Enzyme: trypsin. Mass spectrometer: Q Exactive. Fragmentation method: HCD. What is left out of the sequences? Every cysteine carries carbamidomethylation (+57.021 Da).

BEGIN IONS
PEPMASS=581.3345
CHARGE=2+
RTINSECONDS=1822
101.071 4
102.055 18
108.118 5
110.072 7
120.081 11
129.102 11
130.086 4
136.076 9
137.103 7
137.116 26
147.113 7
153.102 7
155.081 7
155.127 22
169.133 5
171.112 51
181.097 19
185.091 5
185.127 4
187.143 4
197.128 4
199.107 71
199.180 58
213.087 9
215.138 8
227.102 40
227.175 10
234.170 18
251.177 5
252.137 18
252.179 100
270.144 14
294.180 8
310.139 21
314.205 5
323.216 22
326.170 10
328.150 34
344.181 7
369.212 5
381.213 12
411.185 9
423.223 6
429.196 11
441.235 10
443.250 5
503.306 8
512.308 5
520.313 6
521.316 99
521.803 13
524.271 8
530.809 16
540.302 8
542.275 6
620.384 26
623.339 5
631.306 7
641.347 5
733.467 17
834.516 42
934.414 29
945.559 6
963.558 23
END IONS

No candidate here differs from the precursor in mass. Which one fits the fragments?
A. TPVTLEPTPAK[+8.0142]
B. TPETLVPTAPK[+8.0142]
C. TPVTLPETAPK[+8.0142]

Answer: B
Matched b and y ions: 8 for A, 13 for B and 7 for C.

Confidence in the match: 0.99
Labelled peaks: imm. E = 102.06 | y1-H2O = 137.12 | y1 = 155.13 | int(VP-CO) = 169.13 | a2 = 171.11 | b2-H2O = 181.10 | int(TL-CO) = 187.14 | int(VP) = 197.13 | b2 = 199.11 | int(TL) = 215.14 | int(PE) = 227.10 | y2-H2O = 234.17 | y2 = 252.18 | int(PTA) = 270.14 | b3-H2O = 310.14 | int(TLV) = 314.21 | y3 = 323.22 | int(ETL-H2O) = 326.17 | b3 = 328.15 | int(ETL) = 344.18 | int(VPTA) = 369.21 | b4-H2O = 411.19 | b4 = 429.20 | int(PETL) = 441.24 | int(ETLV) = 443.25 | y5-H2O = 503.31 | y5 = 521.32 | y10-H2O++ = 521.80 | b5-H2O = 524.27 | y10++ = 530.81 | int(PETLV) = 540.30 | y6 = 620.38 | b6-H2O = 623.34 | b6 = 641.35 | y7 = 733.47 | y8 = 834.52 | y9 = 963.56